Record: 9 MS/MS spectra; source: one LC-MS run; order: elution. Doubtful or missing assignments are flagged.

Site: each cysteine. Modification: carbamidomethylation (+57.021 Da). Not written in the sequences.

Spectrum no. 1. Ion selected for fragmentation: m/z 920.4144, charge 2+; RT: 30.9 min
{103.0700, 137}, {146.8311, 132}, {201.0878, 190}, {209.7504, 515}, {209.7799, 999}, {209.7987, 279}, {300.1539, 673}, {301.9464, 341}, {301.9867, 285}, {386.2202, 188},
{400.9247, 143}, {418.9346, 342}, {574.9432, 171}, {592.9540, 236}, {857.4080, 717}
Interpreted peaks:
386.22,y3
857.41,y8
201.09,b2
300.15,b3
Possible identities:
1) AEVVSEDDHPESGTPNR picked at isotope +1 [85%]
2) another sequence or form [15%]

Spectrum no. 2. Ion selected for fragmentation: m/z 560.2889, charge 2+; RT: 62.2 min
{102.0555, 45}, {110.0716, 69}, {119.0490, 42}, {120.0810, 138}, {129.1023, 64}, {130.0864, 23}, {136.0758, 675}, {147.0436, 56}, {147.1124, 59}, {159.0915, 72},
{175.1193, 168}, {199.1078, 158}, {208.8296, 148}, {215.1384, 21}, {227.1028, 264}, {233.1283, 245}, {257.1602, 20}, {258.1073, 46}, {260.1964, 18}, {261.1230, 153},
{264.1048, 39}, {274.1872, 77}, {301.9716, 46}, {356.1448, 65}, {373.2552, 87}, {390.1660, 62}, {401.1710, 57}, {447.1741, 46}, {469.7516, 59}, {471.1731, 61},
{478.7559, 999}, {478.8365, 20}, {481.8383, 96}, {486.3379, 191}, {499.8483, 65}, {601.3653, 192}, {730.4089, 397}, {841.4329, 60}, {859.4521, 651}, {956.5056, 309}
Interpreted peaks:
175.12,y1
274.19,y2
373.26,y3
486.34,y4
601.37,y5
730.41,y6
859.45,y7
956.51,y8
478.76,y8^2+
261.12,b2
390.17,b3
257.16,y2-NH3
841.43,y7-H2O
469.75,y8-H2O^2+
233.13,a2
199.11,int. PE-CO
227.10,int. PE
356.14,int. PEE
471.17,int. PEED
102.06,E immonium
136.08,Y immonium
Possible identities:
1) YPEEDLVVR [99%]

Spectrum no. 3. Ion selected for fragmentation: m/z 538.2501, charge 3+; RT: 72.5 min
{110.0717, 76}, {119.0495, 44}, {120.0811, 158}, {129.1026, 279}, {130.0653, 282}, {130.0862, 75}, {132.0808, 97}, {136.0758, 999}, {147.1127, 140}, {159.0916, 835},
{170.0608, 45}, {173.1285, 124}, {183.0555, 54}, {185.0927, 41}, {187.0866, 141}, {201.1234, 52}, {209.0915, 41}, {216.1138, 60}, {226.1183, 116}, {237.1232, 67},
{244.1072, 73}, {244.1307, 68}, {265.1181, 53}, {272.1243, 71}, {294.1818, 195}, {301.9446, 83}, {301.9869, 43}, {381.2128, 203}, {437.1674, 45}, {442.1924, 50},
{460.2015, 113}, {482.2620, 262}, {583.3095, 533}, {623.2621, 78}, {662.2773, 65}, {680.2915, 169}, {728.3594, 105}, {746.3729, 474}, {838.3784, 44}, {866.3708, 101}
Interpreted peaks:
147.11,y1
294.18,y2
381.21,y3
482.26,y4
583.31,y5
746.37,y6
244.13,b2
460.20,b4
623.26,b5
680.29,b6
866.37,b7
129.10,y1-H2O
130.09,y1-NH3
728.36,y6-H2O
226.12,b2-H2O
442.19,b4-H2O
662.28,b6-H2O
838.38,a7
216.11,int. GW-CO
237.12,int. YT-CO
244.11,int. GW
265.12,int. YT
437.17,int. TDYG
120.08,F immonium
136.08,Y immonium
159.09,W immonium
Possible identities:
1) DKTDYGWYTTSFK picked at isotope +1 [99%]

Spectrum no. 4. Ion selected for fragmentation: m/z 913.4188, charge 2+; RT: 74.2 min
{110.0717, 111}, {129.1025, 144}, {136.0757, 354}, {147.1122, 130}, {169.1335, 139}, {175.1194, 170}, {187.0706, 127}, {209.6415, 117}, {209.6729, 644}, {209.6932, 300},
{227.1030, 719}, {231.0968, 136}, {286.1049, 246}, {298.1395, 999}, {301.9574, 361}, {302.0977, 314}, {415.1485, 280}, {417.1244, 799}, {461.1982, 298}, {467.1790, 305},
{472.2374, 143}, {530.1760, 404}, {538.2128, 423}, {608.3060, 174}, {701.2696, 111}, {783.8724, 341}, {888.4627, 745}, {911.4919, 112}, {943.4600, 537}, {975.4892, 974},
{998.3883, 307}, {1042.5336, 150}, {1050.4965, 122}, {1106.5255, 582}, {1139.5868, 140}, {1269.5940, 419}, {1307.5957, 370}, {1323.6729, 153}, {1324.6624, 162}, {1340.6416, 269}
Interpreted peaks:
175.12,y1
888.46,y8
975.49,y9
1106.53,y10
1269.59,y11
1340.64,y12
783.87,y14^2+
911.49,y9-CH4SO
1042.53,y10-CH4SO
467.18,b4-H2O
538.21,b5-H2O
701.27,b6-H2O
231.10,a2
298.14,int. PEA
136.08,Y immonium
Possible identities:
1) EEPEAYMSPAM[Oxidation]DAVLR picked at isotope +1 [90%]

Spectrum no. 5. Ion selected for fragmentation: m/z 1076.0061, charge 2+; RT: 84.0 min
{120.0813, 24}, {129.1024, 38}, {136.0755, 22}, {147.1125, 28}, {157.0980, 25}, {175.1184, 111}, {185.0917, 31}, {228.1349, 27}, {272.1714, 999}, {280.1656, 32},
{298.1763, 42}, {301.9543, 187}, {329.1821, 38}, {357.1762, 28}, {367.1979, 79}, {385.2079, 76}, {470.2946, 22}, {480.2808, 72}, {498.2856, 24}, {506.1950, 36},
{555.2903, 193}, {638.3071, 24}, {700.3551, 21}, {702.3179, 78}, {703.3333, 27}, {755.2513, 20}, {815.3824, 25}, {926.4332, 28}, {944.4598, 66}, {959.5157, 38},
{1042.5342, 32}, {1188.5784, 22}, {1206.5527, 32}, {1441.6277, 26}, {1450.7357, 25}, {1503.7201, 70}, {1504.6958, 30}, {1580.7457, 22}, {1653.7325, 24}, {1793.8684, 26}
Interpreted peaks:
175.12,y1
272.17,y2
555.29,y5
702.32,y6
944.46,y8
185.09,b2
298.18,b3
385.21,b4
498.29,b5
700.36,b7
815.38,b8
1206.55,b11
926.43,y8-H2O
1188.58,y10-H2O
280.17,b3-H2O
367.20,b4-H2O
480.28,b5-H2O
157.10,a2
470.29,a5
136.08,Y immonium
Possible identities:
1) SPLSLSDDEYVQ[Deamidated]LM[Oxidation]PADPR picked at isotope +1 [45%]
2) SPLSLSDDEYVQLM[Oxidation]PADPR picked at isotope +2 [45%]
Deamidation and a 13C precursor both add about 1 Da.

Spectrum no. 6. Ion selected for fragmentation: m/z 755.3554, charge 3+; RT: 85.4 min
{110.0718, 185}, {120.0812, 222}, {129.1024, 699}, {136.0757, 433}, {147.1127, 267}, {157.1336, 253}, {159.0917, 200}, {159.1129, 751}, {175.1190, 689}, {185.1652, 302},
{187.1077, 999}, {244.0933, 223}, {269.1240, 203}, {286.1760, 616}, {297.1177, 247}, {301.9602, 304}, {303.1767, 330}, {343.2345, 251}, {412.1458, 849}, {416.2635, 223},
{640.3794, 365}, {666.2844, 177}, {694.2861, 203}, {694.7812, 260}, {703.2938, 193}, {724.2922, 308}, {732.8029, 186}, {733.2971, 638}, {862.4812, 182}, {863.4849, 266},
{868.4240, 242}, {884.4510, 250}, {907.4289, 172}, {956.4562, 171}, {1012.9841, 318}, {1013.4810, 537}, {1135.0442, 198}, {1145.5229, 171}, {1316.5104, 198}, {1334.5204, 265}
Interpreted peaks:
147.11,y1
343.23,y3
1145.52,y9
868.42,y14^2+
244.09,b3
129.10,y1-H2O
297.12,b4-H2O
412.15,b5-H2O
110.07,H immonium
120.08,F immonium
136.08,Y immonium
159.09,W immonium
Possible identities:
1) EGGADVVQTYVFW[Dioxidation]NGHEPVK [35%]
2) another sequence or form [65%]

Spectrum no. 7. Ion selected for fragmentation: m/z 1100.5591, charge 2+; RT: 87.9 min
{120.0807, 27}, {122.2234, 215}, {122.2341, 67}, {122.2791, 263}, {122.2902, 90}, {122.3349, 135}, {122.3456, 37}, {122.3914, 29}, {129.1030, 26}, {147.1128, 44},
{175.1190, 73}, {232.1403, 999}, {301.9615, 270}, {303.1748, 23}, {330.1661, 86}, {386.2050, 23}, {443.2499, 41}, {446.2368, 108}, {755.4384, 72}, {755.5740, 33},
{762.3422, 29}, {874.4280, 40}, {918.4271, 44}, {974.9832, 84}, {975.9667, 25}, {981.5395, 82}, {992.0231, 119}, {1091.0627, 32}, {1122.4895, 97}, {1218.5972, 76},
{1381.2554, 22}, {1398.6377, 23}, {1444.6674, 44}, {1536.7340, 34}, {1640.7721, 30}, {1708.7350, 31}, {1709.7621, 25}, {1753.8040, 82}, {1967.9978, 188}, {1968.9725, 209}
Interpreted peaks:
175.12,y1
232.14,y2
446.24,y4
1218.60,y10
1444.67,y12
992.02,y17^2+
330.17,b3
443.25,b4
755.44,b7
981.54,b9
1968.00,b17
1640.77,y14-NH3
975.97,b17-NH3^2+
1091.06,parent-H2O^2+
120.08,F immonium
Possible identities:
1) SELIVGRPEAVYFYEVDGR picked at isotope +1 [90%]

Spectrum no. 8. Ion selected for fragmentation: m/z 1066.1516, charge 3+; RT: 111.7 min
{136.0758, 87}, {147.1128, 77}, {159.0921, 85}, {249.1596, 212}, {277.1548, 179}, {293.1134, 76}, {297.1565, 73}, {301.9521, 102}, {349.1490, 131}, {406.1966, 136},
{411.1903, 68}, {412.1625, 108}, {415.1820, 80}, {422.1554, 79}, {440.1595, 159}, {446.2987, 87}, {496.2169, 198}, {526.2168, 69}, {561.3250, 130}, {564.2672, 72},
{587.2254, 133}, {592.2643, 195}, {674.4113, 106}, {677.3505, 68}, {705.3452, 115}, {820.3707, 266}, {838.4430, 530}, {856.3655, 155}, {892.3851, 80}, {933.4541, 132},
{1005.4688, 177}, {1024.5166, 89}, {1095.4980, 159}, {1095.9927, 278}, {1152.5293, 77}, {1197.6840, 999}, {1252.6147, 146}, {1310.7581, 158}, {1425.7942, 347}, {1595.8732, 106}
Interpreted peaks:
147.11,y1
838.44,y8
1024.52,y9
1252.61,y11
1095.50,y19^2+
892.39,b8
1005.47,b9
440.16,b4-H2O
587.23,b5-H2O
415.18,int. PMW
159.09,W immonium
1095.99,y19^2+ iso1
Possible identities:
1) EPACFSTVIPGWFSEM[Oxidation]SPMWPGEAHSLK picked at isotope +2 [50%]
2) EPACFSTVIPGW[Oxidation]FSEMSPMWPGEAHSLK picked at isotope +2 [10%]
3) another sequence or form [40%]
The peaks do not settle the modification site.

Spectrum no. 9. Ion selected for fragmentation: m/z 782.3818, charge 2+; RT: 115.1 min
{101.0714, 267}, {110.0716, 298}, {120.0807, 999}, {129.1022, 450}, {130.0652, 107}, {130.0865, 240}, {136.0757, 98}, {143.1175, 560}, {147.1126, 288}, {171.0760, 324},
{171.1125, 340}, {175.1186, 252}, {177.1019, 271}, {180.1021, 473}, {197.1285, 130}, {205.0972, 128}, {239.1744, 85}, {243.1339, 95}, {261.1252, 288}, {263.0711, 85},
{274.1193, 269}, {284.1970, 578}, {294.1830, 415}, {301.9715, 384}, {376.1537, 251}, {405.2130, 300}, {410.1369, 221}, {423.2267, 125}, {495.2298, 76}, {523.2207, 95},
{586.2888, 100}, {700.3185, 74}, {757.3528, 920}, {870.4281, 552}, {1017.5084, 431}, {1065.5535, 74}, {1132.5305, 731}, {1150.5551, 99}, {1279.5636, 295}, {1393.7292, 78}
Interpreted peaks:
147.11,y1
294.18,y2
423.23,y3
586.29,y4
700.32,y5
757.35,y6
870.43,y7
1017.51,y8
1132.53,y9
1279.56,y10
171.11,b2
284.20,b3
129.10,y1-H2O
130.09,y1-NH3
405.21,y3-H2O
143.12,a2
261.13,int. LM[Oxidation]
263.07,int. M[Oxidation]D
376.15,int. LM[Oxidation]D
410.14,int. M[Oxidation]DF
523.22,int. LM[Oxidation]DF
120.08,F immonium
136.08,Y immonium
Possible identities:
1) GILM[Oxidation]DFLGNYEFK picked at isotope +1 [99%]

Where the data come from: The sample comes from Arabidopsis thaliana. Sample conditions: strain: Columbia-0; genotype: wild type. Digestion of the proteins employed trypsin. Fragmentation was carried out by HCD, with Q Exactive HF as the instrument.